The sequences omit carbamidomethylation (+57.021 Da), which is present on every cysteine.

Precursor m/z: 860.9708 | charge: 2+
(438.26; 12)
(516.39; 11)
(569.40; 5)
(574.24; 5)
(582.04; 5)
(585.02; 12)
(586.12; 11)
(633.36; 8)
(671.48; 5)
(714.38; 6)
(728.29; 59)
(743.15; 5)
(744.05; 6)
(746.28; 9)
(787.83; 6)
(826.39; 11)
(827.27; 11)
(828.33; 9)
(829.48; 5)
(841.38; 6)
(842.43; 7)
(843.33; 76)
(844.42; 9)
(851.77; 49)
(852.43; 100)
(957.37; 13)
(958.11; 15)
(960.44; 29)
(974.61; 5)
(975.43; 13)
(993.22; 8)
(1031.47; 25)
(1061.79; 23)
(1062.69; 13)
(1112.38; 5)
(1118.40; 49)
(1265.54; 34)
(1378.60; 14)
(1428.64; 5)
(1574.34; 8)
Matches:
1. QTLLFSATMPDQIKK | secure
Modified residues: none
Calculated monoisotopic mass: 1719.9229 Da
Error: +2.4 ppm
Explained intensity: 48%
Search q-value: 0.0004
Source protein: DEAD-box ATP-dependent RNA helicase CshA (cshA, A0A2T5IF61)
Location: 176-190
Species: Trichococcus patagoniensis
Neutral mass: 1719.927 Da
Residues whose order the peaks leave open: Q1-T2, T8-M9, P10-K15
Annotation:
mz,ion
438.26,b4-H2O
516.39,y9++ or y4
633.36,y11++
728.29,y6
743.15,b7-H2O
746.28,y13++
841.38,y7-H2O
842.43,y7-NH3
851.77,parent-H2O++
960.44,y8
975.43,b9-H2O
1031.47,y9
1118.40,y10
1265.54,y11
1378.60,y12
1428.64,b13-H2O

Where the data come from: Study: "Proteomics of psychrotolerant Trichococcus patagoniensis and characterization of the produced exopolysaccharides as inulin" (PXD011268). Organism: Trichococcus patagoniensis. The sample: strain: DSM 18806T; material: cells; treatment: growth at 30 °C; extract: French press lysate, in-gel tryptic digest; fraction: gel slice b. Enzyme: trypsin. Spectra were acquired by CID fragmentation; the instrument was LTQ Orbitrap. Low-resolution MS/MS; allow 0.5 m/z on fragment masses.